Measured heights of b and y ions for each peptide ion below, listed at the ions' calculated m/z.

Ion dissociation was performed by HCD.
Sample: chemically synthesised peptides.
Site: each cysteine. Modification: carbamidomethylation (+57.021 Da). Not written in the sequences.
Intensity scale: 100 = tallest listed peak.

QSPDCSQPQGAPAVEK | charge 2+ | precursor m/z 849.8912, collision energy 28
147.113 | 5 (y1)
216.098 | 8 (b2)
276.155 | 10 (y2)
375.224 | 6 (y3)
428.178 | 9 (b4)
446.261 | 1 (y4)
448.745 | 2 (y9++)
543.314 | 45 (y5)
588.208 | 16 (b5)
614.351 | 5 (y6)
636.306 | 1 (y12++)
671.372 | 15 (y7)
675.240 | 4 (b6)
742.346 | 66 (y14++)
785.862 | 4 (y15++)
799.431 | 2 (y8)
803.299 | 7 (b7)
896.484 | 100 (y9)
1024.542 | 5 (y10)
1028.410 | 3 (b9)
1111.574 | 11 (y11)
1156.469 | 4 (b11)
1271.605 | 5 (y12)
1386.632 | 3 (y13)
1483.685 | 12 (y14)

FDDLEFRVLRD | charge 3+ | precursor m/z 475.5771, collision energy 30
134.045 | 8 (y1)
263.103 | 6 (b2)
378.130 | 3 (b3)
403.230 | 16 (y3)
467.759 | 6 (y7++)
524.301 | 33 (y8++)
581.814 | 76 (y9++)
639.328 | 100 (y10++)

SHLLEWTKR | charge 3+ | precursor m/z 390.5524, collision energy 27
175.119 | 24 (y1)
202.634 | 8 (y3++)
225.098 | 100 (b2)
295.674 | 27 (y4++)
303.214 | 26 (y2)
338.182 | 46 (b3)
360.195 | 13 (y5++)
404.262 | 75 (y3)
416.737 | 35 (y6++)
451.266 | 21 (b4)
473.279 | 70 (y7++)
541.809 | 7 (y8++)
580.309 | 28 (b5)
590.341 | 50 (y4)
719.383 | 49 (y5)
766.388 | 2 (b6)
832.468 | 13 (y6)

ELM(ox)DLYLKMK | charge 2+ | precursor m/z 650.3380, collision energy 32
147.113 | 75 (y1)
243.134 | 21 (b2)
278.153 | 64 (y2)
406.248 | 58 (y3)
519.332 | 38 (y4)
529.275 | 35 (y8++)
585.817 | 14 (y9++)
682.396 | 100 (y5)
795.480 | 46 (y6)
910.507 | 85 (y7)
1057.542 | 56 (y8)

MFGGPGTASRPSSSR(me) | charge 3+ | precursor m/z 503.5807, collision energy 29
189.135 | 1 (y1)
279.116 | 5 (b2)
336.138 | 2 (b3)
431.230 | 1 (y8++)
481.754 | 1 (y9++)
510.265 | 3 (y10++)
547.283 | 2 (y5)
558.791 | 15 (y11++)
587.302 | 11 (y12++)
615.813 | 100 (y13++)
689.347 | 36 (y14++)

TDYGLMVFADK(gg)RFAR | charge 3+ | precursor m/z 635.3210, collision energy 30
175.119 | 4 (y1)
217.082 | 30 (b2)
380.145 | 3 (b3)
396.235 | 21 (y5++)
437.167 | 5 (b4)
453.749 | 1 (y6++)
489.267 | 3 (y7++)
550.251 | 3 (b5)
562.802 | 18 (y8++)
612.336 | 32 (y9++)
677.856 | 72 (y10++)
734.398 | 25 (y11++)
762.909 | 100 (y12++)
791.464 | 5 (y5)
844.440 | 96 (y13++)
901.954 | 19 (y14++)

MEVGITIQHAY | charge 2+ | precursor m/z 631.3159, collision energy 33
182.081 | 6 (y1)
253.118 | 2 (y2)
261.090 | 100 (b2)
360.159 | 10 (b3)
390.177 | 41 (y3)
417.180 | 12 (b4)
518.236 | 14 (y4)
530.264 | 1 (b5)
631.320 | 16 (y5)
732.367 | 37 (y6)
845.452 | 7 (y7)
902.473 | 40 (y8)
1001.541 | 25 (y9)
1130.584 | 4 (y10)

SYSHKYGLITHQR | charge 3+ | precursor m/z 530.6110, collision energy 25
175.119 | 5 (y1)
220.622 | 5 (y3++)
251.103 | 19 (b2)
271.146 | 12 (y4++)
303.178 | 9 (y2)
327.688 | 11 (y5++)
338.135 | 4 (b3)
384.230 | 3 (y6++)
412.741 | 3 (y7++)
440.236 | 21 (y3)
468.732 | 15 (b8++)
475.194 | 5 (b4)
494.272 | 8 (y8++)
525.274 | 44 (b9++)
541.284 | 52 (y4)
558.320 | 14 (y9++)
575.798 | 7 (b10++)
603.289 | 4 (b5)
626.849 | 24 (y10++)
644.328 | 5 (b11++)
654.368 | 14 (y5)
670.365 | 100 (y11++)
708.357 | 2 (b12++)
824.474 | 2 (y7)
936.457 | 8 (b8)
987.537 | 4 (y8)
1049.542 | 6 (b9)

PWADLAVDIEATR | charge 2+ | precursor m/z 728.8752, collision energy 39
175.119 | 34 (y1)
276.167 | 7 (y2)
284.139 | 100 (b2)
347.204 | 33 (y3)
355.176 | 25 (b3)
470.203 | 46 (b4)
476.246 | 12 (y4)
583.287 | 6 (b5)
589.330 | 96 (y5)
654.325 | 3 (b6)
704.357 | 30 (y6)
803.426 | 36 (y7)
874.463 | 58 (y8)
987.547 | 52 (y9)
1102.574 | 41 (y10)
1173.611 | 80 (y11)
1359.690 | 21 (y12)

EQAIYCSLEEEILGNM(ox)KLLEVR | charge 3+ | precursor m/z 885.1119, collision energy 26
175.119 | 3 (y1)
258.108 | 12 (b2)
274.187 | 5 (y2)
329.146 | 18 (b3)
403.230 | 3 (y3)
442.230 | 5 (b4)
516.314 | 1 (y4)
538.300 | 4 (y9++)
594.842 | 2 (y10++)
605.293 | 2 (b5)
651.384 | 1 (y11++)
715.905 | 2 (y12++)
780.427 | 3 (y13++)
844.948 | 8 (y14++)
901.490 | 5 (y15++)
904.528 | 1 (y7)
945.006 | 23 (y16++)
1025.021 | 43 (y17++)
1075.593 | 8 (y9)
1106.553 | 100 (y18++)
1163.095 | 20 (y19++)
1188.677 | 4 (y10)
1198.614 | 29 (y20++)
1301.761 | 2 (y11)

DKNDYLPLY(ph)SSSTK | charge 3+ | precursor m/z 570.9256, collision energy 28
147.113 | 8 (y1)
248.160 | 1 (y2)
335.193 | 1 (y3)
358.172 | 1 (b3)
422.225 | 4 (y4)
473.199 | 9 (b4)
481.715 | 100 (y8++)
509.257 | 6 (y5)
538.257 | 2 (y9++)
636.262 | 23 (b5)
749.346 | 21 (b6)
752.286 | 20 (y6)
865.370 | 13 (y7)
962.423 | 44 (y8)

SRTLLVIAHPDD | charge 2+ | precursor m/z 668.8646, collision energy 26
244.140 | 2 (b2)
249.072 | 2 (y2)
346.124 | 98 (y3)
392.258 | 4 (b7++)
427.777 | 4 (b8++)
483.183 | 11 (y4)
496.306 | 36 (b9++)
544.832 | 4 (b10++)
554.221 | 8 (y5)
571.356 | 3 (b5)
602.346 | 22 (b11++)
667.305 | 7 (y6)
670.425 | 9 (b6)
766.373 | 3 (y7)
783.509 | 13 (b7)
854.546 | 45 (b8)
879.457 | 1 (y8)
991.605 | 100 (b9)
1093.589 | 3 (y10)

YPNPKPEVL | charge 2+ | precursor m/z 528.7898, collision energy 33
132.102 | 50 (y1)
231.170 | 19 (y2)
261.123 | 27 (b2)
341.710 | 3 (y6++)
375.166 | 16 (b3)
413.708 | 9 (b7++)
447.258 | 62 (y8++)
457.266 | 53 (y4)
463.243 | 18 (b8++)
585.361 | 17 (y5)
600.314 | 8 (b5)
682.413 | 100 (y6)
796.456 | 34 (y7)
826.409 | 32 (b7)
893.509 | 13 (y8)
925.478 | 22 (b8)